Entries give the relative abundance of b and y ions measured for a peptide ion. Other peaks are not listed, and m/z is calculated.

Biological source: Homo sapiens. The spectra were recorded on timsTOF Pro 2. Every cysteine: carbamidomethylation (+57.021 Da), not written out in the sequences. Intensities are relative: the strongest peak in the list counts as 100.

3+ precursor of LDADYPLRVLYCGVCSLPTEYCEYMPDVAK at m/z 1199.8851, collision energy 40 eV
[415.182, 100] b4
[529.298, 69] y5
[660.353, 70] b11^2+
[801.844, 81] y13^2+
[941.945, 41] b16^2+
[981.918, 93] y16^2+
[998.487, 94] b17^2+
[1112.475, 34] y9
[1139.978, 85] y19^2+
[1162.058, 70] b20^2+
[1275.538, 58] y10
[1505.629, 35] y12
[1510.705, 65] y25^2+
[1535.179, 29] b25^2+
[1536.752, 76] b13

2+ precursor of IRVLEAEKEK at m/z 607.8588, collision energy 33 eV
[276.155, 91] y2
[482.345, 100] b4
[611.388, 38] b5
[682.425, 64] b6
[811.467, 80] b7
[939.562, 46] b8
[945.525, 54] y8
[1068.605, 80] b9

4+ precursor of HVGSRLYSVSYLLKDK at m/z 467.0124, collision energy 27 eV
[262.140, 33] y2
[390.235, 28] y3
[390.237, 76] y6^2+
[450.738, 40] b8^2+
[483.287, 35] y8^2+
[500.272, 100] b9^2+
[503.319, 18] y4
[543.788, 77] b10^2+
[616.403, 33] y5
[625.320, 66] b11^2+
[650.373, 12] b6
[681.862, 36] b12^2+
[779.466, 49] y6
[864.488, 24] y15^2+
[866.498, 33] y7
[900.469, 42] b8
[999.537, 13] b9
[1086.569, 23] b10

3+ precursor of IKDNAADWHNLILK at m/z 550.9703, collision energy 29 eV
[260.197, 38] y2
[357.213, 20] b3
[369.237, 29] y6^2+
[373.281, 24] y3
[462.277, 40] y7^2+
[486.365, 28] y4
[519.790, 32] y8^2+
[526.251, 43] b9^2+
[542.293, 17] b5
[555.309, 29] y9^2+
[583.273, 26] b10^2+
[590.827, 14] y10^2+
[600.408, 28] y5
[613.330, 36] b6
[639.815, 17] b11^2+
[647.849, 26] y11^2+
[696.357, 30] b12^2+
[705.362, 100] y12^2+
[728.357, 24] b7
[737.467, 18] y6
[769.410, 36] y13^2+
[914.437, 16] b8
[923.546, 22] y7
[1038.573, 15] y8
[1109.610, 23] y9
[1165.538, 15] b10

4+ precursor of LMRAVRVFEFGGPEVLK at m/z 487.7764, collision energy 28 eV
[260.197, 9] y2
[293.184, 70] y5^2+
[359.265, 33] y3
[364.223, 46] b6^2+
[487.292, 45] b8^2+
[488.308, 20] y4
[551.813, 100] b9^2+
[571.338, 24] b5
[585.361, 25] y5
[625.347, 4] b10^2+
[642.382, 23] y6
[653.858, 51] b11^2+
[682.369, 28] b12^2+
[699.404, 65] y7
[795.417, 28] b14^2+
[846.472, 36] y8
[973.576, 20] b8